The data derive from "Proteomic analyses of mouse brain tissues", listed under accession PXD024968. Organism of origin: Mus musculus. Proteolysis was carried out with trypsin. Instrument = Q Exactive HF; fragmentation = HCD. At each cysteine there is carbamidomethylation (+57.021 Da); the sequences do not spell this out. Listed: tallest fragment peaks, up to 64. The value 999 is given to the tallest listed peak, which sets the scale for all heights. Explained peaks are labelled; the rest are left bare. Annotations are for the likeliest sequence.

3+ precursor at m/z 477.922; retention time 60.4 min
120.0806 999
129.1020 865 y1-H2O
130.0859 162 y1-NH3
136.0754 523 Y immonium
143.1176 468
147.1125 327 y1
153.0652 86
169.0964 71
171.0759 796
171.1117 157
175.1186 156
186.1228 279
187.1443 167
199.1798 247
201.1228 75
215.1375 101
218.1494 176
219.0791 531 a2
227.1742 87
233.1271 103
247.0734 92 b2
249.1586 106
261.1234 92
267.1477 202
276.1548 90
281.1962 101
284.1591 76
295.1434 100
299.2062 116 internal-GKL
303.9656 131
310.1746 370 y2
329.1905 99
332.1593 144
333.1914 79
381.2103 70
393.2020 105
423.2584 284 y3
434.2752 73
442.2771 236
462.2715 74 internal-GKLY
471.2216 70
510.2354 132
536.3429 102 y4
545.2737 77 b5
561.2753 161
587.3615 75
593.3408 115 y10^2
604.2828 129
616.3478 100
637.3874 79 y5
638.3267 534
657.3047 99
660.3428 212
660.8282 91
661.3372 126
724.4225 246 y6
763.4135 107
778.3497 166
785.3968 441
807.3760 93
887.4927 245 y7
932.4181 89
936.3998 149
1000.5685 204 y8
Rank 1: DMGKLYSTILYK
Estimated probability: 99%
Modified residues: none
Matched intensity: 34%
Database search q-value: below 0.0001
Protein: Nebulin (Neb, A0A571BF58)
Organism: Mus musculus
Observed mass: 1430.744 Da
Order not shown by the fragments: D1-M2, G3-K4